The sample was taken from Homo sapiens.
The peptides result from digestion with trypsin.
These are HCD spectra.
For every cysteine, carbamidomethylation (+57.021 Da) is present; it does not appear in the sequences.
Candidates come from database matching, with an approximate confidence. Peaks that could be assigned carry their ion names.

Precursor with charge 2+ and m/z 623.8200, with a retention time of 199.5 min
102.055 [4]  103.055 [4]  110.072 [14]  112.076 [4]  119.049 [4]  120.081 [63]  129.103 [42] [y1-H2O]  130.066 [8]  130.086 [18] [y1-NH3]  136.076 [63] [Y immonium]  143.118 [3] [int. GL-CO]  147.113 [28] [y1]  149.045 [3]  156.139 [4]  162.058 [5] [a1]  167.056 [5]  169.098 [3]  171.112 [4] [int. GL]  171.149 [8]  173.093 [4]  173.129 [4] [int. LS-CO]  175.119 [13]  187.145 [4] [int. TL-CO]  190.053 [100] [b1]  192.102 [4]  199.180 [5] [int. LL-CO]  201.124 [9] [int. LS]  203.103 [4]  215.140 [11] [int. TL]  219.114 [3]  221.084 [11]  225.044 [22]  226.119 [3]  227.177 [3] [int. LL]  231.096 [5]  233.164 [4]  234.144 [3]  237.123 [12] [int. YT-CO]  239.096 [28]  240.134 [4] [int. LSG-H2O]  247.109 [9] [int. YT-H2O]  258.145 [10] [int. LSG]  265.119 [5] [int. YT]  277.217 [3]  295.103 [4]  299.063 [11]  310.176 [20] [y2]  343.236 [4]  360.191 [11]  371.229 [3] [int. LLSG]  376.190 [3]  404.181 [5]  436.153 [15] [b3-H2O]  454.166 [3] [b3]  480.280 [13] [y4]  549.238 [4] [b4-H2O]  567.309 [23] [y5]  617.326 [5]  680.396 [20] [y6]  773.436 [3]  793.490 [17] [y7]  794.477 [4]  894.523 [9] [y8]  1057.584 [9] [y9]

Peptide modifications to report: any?
Yes. Reportable: acetylation on the N-terminus and oxidation on M1.

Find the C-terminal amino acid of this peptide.
Residue: lysine (K).

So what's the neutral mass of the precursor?
From (m/z − 1.00728) × 2 we get 1245.625 Da.

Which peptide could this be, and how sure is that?
[+42.0106]-M[+15.9949]YTLLSGLYK
ID confidence: highly likely, 90%

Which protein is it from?
ADP-ribosylation factor-related protein 1 (ARFRP1, Q13795), residues 1 to 10.

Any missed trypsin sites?
No missed sites.

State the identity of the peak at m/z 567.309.
The ion y5 gives the peak at m/z 567.309; it corresponds to the last 5 residues (SGLYK), charge 1+.